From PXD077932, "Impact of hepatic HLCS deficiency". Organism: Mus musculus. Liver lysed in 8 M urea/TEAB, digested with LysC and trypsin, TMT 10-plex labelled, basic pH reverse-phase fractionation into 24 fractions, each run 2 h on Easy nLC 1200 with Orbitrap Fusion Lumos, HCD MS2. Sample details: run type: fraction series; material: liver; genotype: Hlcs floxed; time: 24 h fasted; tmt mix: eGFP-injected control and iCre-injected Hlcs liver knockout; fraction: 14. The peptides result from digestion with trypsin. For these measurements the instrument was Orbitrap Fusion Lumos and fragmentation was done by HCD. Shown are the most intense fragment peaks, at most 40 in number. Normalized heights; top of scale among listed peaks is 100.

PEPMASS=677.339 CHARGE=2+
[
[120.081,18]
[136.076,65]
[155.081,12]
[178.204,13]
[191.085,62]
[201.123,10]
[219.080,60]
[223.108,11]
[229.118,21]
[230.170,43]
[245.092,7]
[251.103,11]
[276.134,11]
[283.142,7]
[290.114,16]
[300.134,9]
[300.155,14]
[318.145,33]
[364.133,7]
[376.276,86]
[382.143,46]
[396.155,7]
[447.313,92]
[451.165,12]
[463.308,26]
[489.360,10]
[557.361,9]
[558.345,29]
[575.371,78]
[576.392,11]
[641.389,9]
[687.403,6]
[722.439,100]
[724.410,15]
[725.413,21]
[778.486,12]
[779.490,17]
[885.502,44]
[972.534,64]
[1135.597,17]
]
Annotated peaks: 376.276 y1 +K(+229.16) | 447.313 y2 +A | 575.371 y3 +Q | 722.439 y4 +F | 885.502 y5 +Y | 972.534 y6 +S | 1135.597 y7 +Y | 219.080 b2 +M(+15.99)A | 382.143 b3 +Y | 557.361 y3-H2O | 558.345 y3-NH3 | 155.081 b2-CH4SO | 318.145 b3-CH4SO | 364.133 b3-H2O | 451.165 b4-H2O | 191.085 a2 | 223.108 int YS-CO | 251.103 int YS | 276.134 int FQ | 120.081 imm F | 136.076 imm Y | 230.170 tag ion
Sequence: M(+15.99)AYSYFQAK(+229.16)
Posterior probability: 99%
Mods: oxidation on M1 and a TMT 6/10/11-plex tag on K9 | Matched intensity: 80% | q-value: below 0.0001 | Source protein: Na(+)/H(+) exchange regulatory cofactor NHE-RF3 (Pdzk1, Q9JIL4) | Protein positions: 458-466 | Protein's organism: Mus musculus | Residues whose order the peaks leave open: M1-A2